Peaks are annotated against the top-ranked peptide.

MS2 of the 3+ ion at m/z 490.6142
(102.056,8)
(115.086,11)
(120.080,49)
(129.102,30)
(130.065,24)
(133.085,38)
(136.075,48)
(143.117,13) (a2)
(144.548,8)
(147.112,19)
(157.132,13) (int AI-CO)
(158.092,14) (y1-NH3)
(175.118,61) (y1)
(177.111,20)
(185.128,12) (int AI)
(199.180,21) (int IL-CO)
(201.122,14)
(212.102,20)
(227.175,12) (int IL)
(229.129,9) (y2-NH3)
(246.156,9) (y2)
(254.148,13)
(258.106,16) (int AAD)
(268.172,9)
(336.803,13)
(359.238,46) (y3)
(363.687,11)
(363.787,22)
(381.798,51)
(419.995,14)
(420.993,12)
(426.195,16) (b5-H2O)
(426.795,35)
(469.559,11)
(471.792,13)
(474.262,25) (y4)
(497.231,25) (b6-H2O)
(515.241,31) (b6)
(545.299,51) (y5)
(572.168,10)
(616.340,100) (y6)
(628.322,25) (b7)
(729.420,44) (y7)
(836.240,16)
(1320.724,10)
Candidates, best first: {"LGDASAILLAADLAR": "99%"}
Mods: none
Calculated monoisotopic mass: 1468.8249 Da
Cleavages seen: 9 of 14
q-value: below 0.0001
Protein's organism: Nitrospira moscoviensis
Precursor neutral mass: 1468.821 Da
Residues the ladder does not order: L1-A6

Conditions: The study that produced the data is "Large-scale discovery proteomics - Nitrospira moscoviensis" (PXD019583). Species of origin: Nitrospira moscoviensis. Sample conditions: run type: fraction series; strain: M-1; genome: NZ_CP011801.1; material: cells; medium: NOB mineral salts medium with nitrite; setting: membrane bioreactor, steady state; extract: soluble protein fraction, high pH reversed-phase fractionated; fraction: high pH fraction 6. Proteins were digested with trypsin. Mass spectrometer used: Q Exactive.